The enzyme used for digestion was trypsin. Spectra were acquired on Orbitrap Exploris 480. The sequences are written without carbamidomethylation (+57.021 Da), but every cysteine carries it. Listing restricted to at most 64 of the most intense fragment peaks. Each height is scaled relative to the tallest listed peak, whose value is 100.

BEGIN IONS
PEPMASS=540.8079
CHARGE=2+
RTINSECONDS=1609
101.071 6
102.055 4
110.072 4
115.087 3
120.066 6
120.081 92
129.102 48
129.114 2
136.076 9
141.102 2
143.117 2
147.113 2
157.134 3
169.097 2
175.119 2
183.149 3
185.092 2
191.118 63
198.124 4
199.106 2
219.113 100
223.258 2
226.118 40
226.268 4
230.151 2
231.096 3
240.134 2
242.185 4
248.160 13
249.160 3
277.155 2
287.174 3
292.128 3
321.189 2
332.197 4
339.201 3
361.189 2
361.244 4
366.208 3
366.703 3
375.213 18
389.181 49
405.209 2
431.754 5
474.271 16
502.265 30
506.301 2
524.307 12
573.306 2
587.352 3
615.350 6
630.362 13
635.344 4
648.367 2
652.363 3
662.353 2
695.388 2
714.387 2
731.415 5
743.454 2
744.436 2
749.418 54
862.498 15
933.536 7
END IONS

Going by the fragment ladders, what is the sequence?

Precursor m/z 540.8079, charge 2+, neutral mass 1079.601 Da.

y series from the C-terminal end, starting value H2O + H+ (19.018):
y1 120.066: +101.048 = T
y2 248.160: +128.094 = K
y3 361.244: +113.084 = L/I
y4 524.307: +163.063 = Y
y5 652.363: +128.056 = Q
y6 749.418: +97.055 = P
y7 862.498: +113.080 = L/I
y8 933.536: +71.038 = A
From the end of the y ladder to the whole peptide (MH+): 147.07 = F

b fragments, read from the N-terminus, starting with one proton (1.007):
b2 219.113: +218.106 = a gap that fits A + F (order open)
b3 332.197: +113.084 = L/I

FALPQYLKT, calculated mass 1079.602 Da, is the peptide that was matched. The mass differences alone cannot distinguish L from I.

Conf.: 99%
Peak annotations:
- 101.071: immonium Q
- 102.055: y1-H2O
- 120.066: y1
- 120.081: immonium F
- 136.076: immonium Y
- 191.118: a2
- 198.124: int. PQ-CO
- 219.113: b2
- 226.118: int. PQ
- 230.151: y2-H2O
- 242.185: int. LK
- 248.160: y2
- 249.160: int. YL-CO
- 277.155: int. YL
- 292.128: int. QY
- 332.197: b3
- 339.201: int. LPQ
- 361.244: y3
- 366.208: y6-H2O 2+
- 366.703: y6-NH3 2+
- 375.213: y6 2+
- 389.181: int. PQY
- 405.209: int. QYL
- 431.754: y7 2+
- 502.265: int. LPQY
- 506.301: y4-H2O
- 524.307: y4
- 630.362: int. PQYLK
- 635.344: y5-NH3
- 652.363: y5
- 749.418: y6
- 862.498: y7
- 933.536: y8